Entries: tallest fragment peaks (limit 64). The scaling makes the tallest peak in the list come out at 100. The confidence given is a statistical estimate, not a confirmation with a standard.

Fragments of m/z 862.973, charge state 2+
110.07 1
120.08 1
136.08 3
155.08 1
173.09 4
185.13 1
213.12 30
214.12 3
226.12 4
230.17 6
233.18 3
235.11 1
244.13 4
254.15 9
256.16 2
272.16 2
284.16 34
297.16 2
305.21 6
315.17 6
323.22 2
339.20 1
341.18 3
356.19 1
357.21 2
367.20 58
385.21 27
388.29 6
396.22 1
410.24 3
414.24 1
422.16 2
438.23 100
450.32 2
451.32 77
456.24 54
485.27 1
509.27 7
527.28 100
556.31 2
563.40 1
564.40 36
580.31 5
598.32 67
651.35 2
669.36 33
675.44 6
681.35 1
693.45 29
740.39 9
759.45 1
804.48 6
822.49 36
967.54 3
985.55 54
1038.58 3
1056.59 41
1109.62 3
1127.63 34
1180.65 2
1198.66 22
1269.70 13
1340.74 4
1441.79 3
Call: (+42.01)-AVATAAAAAYEELK(+304.21) (prob. 99%)
Modifications: acetylation on the N-terminus and a TMTpro tag on K14
Matched intensity: 96%
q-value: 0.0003
From protein: Phosphatidylinositol-3-phosphatase SAC1 (SACM1L, A0A9F2R6V5)
Observed mass: 1723.931 Da
Peaks accounted for: 451.32 y1 +K(+304.21) | 564.40 y2 +L | 693.45 y3 +E | 822.49 y4 +E | 985.55 y5 +Y | 1056.59 y6 +A | 1127.63 y7 +A | 1198.66 y8 +A | 1269.70 y9 +A | 1340.74 y10 +A | 1441.79 y11 +T | 213.12 b2 +(+42.01)-AV | 284.16 b3 +A | 385.21 b4 +T | 456.24 b5 +A | 527.28 b6 +A | 598.32 b7 +A | 669.36 b8 +A | 740.39 b9 +A | 675.44 y3-H2O | 804.48 y4-H2O | 967.54 y5-H2O | 1038.58 y6-H2O | 1109.62 y7-H2O | 1180.65 y8-H2O | 367.20 b4-H2O | 438.23 b5-H2O | 509.27 b6-H2O | 580.31 b7-H2O | 651.35 b8-H2O | 185.13 a2 | 256.16 a3 | 357.21 a4 | 155.08 internal AT-H2O | 173.09 internal AT | 214.12 internal AAA | 226.12 internal ATA-H2O | 235.11 internal AY | 244.13 internal ATA | 254.15 internal VAT-H2O | 272.16 internal VAT | 315.17 internal ATAA | 422.16 internal YEE | 136.08 imm Y | 305.21 cleaved tag

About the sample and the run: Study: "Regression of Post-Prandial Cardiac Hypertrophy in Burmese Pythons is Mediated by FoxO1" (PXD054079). Material from Python bivittatus was analysed. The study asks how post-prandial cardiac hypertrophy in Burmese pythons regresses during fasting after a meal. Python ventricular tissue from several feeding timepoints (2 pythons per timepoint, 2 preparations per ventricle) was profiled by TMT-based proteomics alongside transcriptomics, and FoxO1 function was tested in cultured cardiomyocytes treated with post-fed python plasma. The sample: material: heart ventricle tissue; mixed: pooled feeding timepoints (TMT multiplex). Enzymatic digestion was performed using trypsin. The instrument in this experiment was Q Exactive HF-X. Fragments with a clear isotope pattern were recalculated as singly charged ions.